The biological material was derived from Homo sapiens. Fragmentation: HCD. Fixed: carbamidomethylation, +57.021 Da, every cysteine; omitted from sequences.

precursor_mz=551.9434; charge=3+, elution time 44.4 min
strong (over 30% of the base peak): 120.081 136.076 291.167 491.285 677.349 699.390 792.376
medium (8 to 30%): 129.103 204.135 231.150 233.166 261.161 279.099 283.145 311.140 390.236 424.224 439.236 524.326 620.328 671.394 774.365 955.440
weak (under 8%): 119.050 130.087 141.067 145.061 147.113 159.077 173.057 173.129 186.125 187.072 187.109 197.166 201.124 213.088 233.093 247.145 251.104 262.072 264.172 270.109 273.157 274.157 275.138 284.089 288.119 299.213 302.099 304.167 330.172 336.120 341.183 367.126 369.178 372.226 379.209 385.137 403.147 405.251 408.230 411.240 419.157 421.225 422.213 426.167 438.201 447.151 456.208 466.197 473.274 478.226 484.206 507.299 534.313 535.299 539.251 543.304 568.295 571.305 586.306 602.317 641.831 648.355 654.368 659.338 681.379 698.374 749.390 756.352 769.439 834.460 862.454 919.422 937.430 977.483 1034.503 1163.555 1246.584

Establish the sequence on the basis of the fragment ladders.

Charge 3+ and m/z 551.9434 put the neutral mass of the precursor at 1652.808 Da.

y series from the C-terminal end, starting value H2O + H+ (19.018):
y1 147.113: +128.095 = K
y2 204.135: +57.022 = G
y3 291.167: +87.032 = S
y4 390.236: +99.069 = V
y5 491.285: +101.049 = T
y6 620.328: +129.043 = E
y7 677.349: +57.021 = G
y8 792.376: +115.027 = D
y9 955.440: +163.064 = Y
Difference between MH+ and the last y ion: 698.38 = a stretch that the mass alone does not identify

The b series goes from the N-terminus, and its starting value is a proton (1.007):
b? 439.236: +438.229 = a stretch that the mass alone does not identify
b? 699.390: +260.154 = possibly F + L/I
b? 862.454: +163.064 = Y
b? 977.483: +115.029 = D
b? 1034.503: +57.020 = G
b? 1163.555: +129.052 = E

From these steps alone: [gap 438.229][gap 260.154]YDGETVSGK.

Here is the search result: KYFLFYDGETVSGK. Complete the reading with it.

- KYF: calculated 438.227, observed 438.229
- LF: calculated 260.152, observed 260.154
Whole peptide: calculated 1652.809 Da, measured 1652.808.

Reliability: secure, 98%
Assigned peaks: 120.081: Imm-F | 129.103: y1-H2O | 130.087: y1-NH3 | 136.076: Imm-Y | 145.061: SG internal | 147.113: y1 | 159.077: GE-CO internal | 173.057: DG internal | 173.129: TV-CO internal | 186.125: y2-H2O | 187.072: GE internal | 187.109: y2-NH3 | 201.124: TV internal | 204.135: y2 | 233.166: FL-CO internal | 251.104: YD-CO internal | 261.161: FL internal | 264.172: a2 | 270.109: GET-H2O internal | 273.157: y3-H2O | 274.157: b2-H2O | 275.138: b2-NH3 | 279.099: YD internal | 283.145: YF-CO internal | 284.089: DGE-H2O internal | 288.119: GET internal | 291.167: y3 | 302.099: DGE internal | 311.140: YF internal | 330.172: y7-H2O++ | 336.120: YDG internal | 372.226: y4-H2O | 390.236: y4 | 403.147: DGET internal | 408.230: FLF internal | 411.240: a3 | 421.225: b3-H2O | 422.213: b3-NH3 | 424.224: YFL internal | 426.167: FYD internal | 439.236: b3 | 473.274: y5-H2O | 478.226: y9++ | 491.285: y5 | 534.313: b4-H2O | 535.299: b4-NH3 | 539.251: LFYD internal | 602.317: y6-H2O | 620.328: y6 | 659.338: y7-H2O | 671.394: a5 | 677.349: y7 | 681.379: b5-H2O | 699.390: b5 | 774.365: y8-H2O | 792.376: y8 | 834.460: a6 | 862.454: b6 | 937.430: y9-H2O | 955.440: y9 | 977.483: b7 | 1034.503: b8 | 1163.555: b9 | 1246.584: b10-H2O